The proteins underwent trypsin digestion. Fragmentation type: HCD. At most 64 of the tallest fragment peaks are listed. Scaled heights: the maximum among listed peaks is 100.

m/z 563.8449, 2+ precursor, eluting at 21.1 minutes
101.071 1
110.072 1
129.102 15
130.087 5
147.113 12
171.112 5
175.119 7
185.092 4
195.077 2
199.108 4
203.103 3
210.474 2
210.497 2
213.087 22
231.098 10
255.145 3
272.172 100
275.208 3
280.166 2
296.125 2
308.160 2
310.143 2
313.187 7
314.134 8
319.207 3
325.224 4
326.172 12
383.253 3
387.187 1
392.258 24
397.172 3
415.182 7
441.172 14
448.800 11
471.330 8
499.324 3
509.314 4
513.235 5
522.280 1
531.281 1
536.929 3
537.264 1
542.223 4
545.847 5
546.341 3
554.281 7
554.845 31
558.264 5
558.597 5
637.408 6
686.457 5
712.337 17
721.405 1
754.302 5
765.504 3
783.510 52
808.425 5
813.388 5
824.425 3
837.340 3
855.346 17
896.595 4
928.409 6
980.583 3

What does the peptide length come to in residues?
10 amino acid residues.

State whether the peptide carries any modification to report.
No.

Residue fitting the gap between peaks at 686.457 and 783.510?
The residue mass of proline (P) is 97.053, which matches the gap of 97.053.

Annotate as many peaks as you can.
y1 147.113; y2 275.208; y4 471.330; y6 686.457; y7 783.510; y7++ 392.258; y8 896.595; y8++ 448.800; y9++ 499.324; b2 231.098; b9 980.583; y1-H2O 129.102; y1-NH3 130.087; y7-H2O 765.504; y7-H2O++ 383.253; b2-H2O 213.087; b3-H2O 326.172; a2 203.103; p-H2O++ 554.845; internal PS 185.092; internal PSK 313.187; internal KPV 325.224; internal PSKPVK 637.408

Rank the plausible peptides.
1. ETLPSKPVKK (99%)